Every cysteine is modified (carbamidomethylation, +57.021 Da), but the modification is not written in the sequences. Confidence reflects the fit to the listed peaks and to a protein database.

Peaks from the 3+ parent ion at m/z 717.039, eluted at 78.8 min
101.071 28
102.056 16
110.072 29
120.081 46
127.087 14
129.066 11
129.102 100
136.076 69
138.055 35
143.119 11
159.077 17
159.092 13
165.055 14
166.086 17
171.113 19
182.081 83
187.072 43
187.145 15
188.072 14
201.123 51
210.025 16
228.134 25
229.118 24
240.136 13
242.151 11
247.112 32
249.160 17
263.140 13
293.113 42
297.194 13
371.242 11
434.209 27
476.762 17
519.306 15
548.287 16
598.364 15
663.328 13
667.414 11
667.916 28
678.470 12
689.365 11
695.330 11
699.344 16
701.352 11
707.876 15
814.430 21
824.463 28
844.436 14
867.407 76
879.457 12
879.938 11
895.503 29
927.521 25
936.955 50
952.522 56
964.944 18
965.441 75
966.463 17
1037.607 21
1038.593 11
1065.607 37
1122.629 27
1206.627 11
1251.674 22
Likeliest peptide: DLTQKDLLQQVPNAHKDW, probability 90%
Calculated monoisotopic mass: 2148.0964 Da | Explained intensity: 20% | Bond coverage: 6 of 17 | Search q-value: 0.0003 | Stretches of unproven order: D1-L2, T3-D6, P12-W18
Identified fragments:
101.071 28 Q immonium
102.056 16 unassigned
110.072 29 H immonium
120.081 46 unassigned
127.087 14 unassigned
129.066 11 unassigned
129.102 100 unassigned
136.076 69 unassigned
138.055 35 unassigned
143.119 11 unassigned
159.077 17 unassigned
159.092 13 W immonium
165.055 14 unassigned
166.086 17 unassigned
171.113 19 unassigned
182.081 83 unassigned
187.072 43 unassigned
187.145 15 unassigned
188.072 14 unassigned
201.123 51 a2
210.025 16 unassigned
228.134 25 unassigned
229.118 24 b2
240.136 13 unassigned
242.151 11 unassigned
247.112 32 unassigned
249.160 17 unassigned
263.140 13 unassigned
293.113 42 unassigned
297.194 13 unassigned
371.242 11 unassigned
434.209 27 y7++
476.762 17 unassigned
519.306 15 unassigned
548.287 16 unassigned
598.364 15 unassigned
663.328 13 unassigned
667.414 11 unassigned
667.916 28 unassigned
678.470 12 unassigned
689.365 11 unassigned
695.330 11 unassigned
699.344 16 unassigned
701.352 11 b6
707.876 15 unassigned
814.430 21 b7
824.463 28 unassigned
844.436 14 unassigned
867.407 76 y7
879.457 12 unassigned
879.938 11 unassigned
895.503 29 unassigned
927.521 25 b8
936.955 50 unassigned
952.522 56 unassigned
964.944 18 unassigned
965.441 75 unassigned
966.463 17 y8
1037.607 21 unassigned
1038.593 11 unassigned
1065.607 37 unassigned
1122.629 27 unassigned
1206.627 11 unassigned
1251.674 22 unassigned

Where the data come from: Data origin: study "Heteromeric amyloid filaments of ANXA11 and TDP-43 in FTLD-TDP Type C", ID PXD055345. The origin of the sample is Homo sapiens. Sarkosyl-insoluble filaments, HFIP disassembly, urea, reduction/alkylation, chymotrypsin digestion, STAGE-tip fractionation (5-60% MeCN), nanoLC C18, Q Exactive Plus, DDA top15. Sample conditions: material: prefrontal cortex, sarkosyl-insoluble filament extract; clinical group: FTLD-TDP type C; extract: sarkosyl-insoluble, chymotrypsin digest; fraction: 3. Proteins were digested with chymotrypsin. The peptide ions were fragmented by HCD; the mass spectrometer was Q Exactive Plus.